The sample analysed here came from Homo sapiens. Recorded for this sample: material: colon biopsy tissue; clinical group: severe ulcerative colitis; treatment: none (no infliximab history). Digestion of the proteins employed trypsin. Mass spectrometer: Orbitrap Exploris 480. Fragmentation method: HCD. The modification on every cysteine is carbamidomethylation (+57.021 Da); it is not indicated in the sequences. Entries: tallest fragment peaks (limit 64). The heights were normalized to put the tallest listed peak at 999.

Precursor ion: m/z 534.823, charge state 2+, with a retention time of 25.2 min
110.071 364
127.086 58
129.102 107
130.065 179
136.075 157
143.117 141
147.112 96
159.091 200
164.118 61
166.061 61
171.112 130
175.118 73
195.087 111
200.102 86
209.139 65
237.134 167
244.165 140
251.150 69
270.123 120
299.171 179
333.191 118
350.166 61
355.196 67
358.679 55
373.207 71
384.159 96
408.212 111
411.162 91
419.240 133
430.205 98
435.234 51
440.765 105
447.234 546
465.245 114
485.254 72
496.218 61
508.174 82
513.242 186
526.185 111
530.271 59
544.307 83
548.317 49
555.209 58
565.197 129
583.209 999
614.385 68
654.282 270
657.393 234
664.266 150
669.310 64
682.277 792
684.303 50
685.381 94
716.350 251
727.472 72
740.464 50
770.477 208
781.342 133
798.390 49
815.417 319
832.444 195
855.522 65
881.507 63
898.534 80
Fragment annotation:
y1	147.112
y2	244.165
y3	373.207
y4	544.307
y5	657.393
y6	770.477
y7	898.534
b2	171.112
b3	299.171
y1-H2O	129.102
y3-H2O	355.196
y7-NH3	881.507
y7-H2O++	440.765
a2	143.117
Shortlist: {"VAQILK(+43.01)EPK": "90%"}
PTMs: carbamylation on K6 | Monoisotopic mass: 1067.6339 Da | Bond coverage: 7 of 8 | Source protein: ATP synthase peripheral stalk subunit OSCP, mitochondrial (ATP5PO, P48047) | Position in protein: 65-73 | Measured neutral mass: 1067.631 Da | Order not fixed by the main ion series: V1-A2